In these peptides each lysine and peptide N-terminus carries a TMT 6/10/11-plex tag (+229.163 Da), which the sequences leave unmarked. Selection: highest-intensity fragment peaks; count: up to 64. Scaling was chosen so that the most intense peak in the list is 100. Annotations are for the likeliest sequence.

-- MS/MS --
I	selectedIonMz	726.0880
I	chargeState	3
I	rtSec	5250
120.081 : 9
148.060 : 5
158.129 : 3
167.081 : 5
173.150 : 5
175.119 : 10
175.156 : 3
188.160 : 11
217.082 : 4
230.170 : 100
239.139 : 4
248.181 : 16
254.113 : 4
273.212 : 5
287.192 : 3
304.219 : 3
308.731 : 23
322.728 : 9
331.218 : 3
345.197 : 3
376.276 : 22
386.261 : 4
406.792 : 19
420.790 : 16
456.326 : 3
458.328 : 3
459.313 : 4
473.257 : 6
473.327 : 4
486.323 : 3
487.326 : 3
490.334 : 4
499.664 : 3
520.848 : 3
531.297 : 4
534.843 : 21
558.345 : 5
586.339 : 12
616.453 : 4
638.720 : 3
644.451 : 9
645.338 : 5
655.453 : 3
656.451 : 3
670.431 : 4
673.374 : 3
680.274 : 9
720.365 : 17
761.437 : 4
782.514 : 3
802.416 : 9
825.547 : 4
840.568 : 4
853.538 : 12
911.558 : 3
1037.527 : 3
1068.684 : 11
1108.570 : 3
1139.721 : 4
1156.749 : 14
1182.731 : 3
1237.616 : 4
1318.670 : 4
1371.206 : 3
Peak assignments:
m/z 148.060: y1 +E
m/z 680.274: y7
m/z 1037.527: y8 +K
m/z 1108.570: y9 +A
m/z 1237.616: y10 +E
m/z 287.192: b1 +G
m/z 644.451: b2 +K
m/z 322.728: b2++
m/z 840.568: b4 +PV
m/z 420.790: b4++
m/z 1068.684: b6 +VE
m/z 534.843: b6++
m/z 1139.721: b7 +A
m/z 217.082: y2-H2O
m/z 1318.670: y11-H2O
m/z 616.453: a2
m/z 558.345: int(EAK)
m/z 853.538: int(PVVEAK)
m/z 230.170: intact tag
Likeliest peptide: GKPVVEAKPSSSSSE
Confidence in the match: 99%
Molecular formula: C86[13C]12H165N20[15N]3O31; Calculated monoisotopic mass: 2175.2355 Da; Explained intensity: 44%; Bonds covered: 8 of 14

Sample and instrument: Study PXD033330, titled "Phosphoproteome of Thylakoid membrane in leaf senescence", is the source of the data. Derived from Arabidopsis thaliana. The study asks how the thylakoid kinase STN7 affects leaf senescence in Arabidopsis. Thylakoid membrane proteomes and phosphoproteomes from wild type and stn7 mutant leaves across senescence were compared using 6-plex TMT labelling, with all conditions mixed in each run. The sample: material: leaf thylakoid membrane; extract: phosphopeptides (Fe3+-NTA IMAC enrichment); fraction: 03. Cleaved with trypsin. The experiment used Q Exactive as its mass spectrometer.